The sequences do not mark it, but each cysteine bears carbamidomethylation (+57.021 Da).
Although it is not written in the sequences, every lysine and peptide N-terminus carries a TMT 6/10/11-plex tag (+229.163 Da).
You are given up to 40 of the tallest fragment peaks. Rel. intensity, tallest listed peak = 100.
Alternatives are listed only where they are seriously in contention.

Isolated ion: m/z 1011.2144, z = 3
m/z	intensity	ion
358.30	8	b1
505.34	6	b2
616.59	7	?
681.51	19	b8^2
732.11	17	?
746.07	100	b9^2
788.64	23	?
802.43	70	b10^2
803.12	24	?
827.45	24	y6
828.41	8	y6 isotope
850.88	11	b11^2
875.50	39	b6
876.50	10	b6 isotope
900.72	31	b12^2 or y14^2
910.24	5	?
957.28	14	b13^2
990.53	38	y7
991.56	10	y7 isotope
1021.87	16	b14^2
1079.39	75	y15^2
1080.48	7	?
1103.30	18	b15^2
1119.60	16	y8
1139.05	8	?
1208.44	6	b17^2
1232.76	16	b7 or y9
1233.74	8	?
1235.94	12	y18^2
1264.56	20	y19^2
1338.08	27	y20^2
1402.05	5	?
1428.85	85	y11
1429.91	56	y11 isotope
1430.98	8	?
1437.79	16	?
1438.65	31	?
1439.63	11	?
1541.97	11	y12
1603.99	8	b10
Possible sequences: {"QFGPTDKEEIPVLEYPLQQWR": "99%"}
Chemical formula: C135[13C]8H217N31[15N]2O39 | Monoisotopic mass: 3030.6221 Da | Precursor error: -0.2 ppm | Source protein: Peroxisomal acyl-coenzyme A oxidase 3 (Acox3, Q63448) | Observed mass: 3030.621 Da

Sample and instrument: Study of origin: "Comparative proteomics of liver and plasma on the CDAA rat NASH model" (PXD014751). The analysed material came from Rattus norvegicus. Sample conditions: strain: Han Wistar (RjHan:WI); time: 12 weeks on diet; diet: CDAA and CSAA animals mixed in one TMT plex. Peptides were produced with trypsin as the protease. Instrument: Orbitrap Fusion Lumos; fragmentation: CID. Fragment tolerance: 0.5 m/z.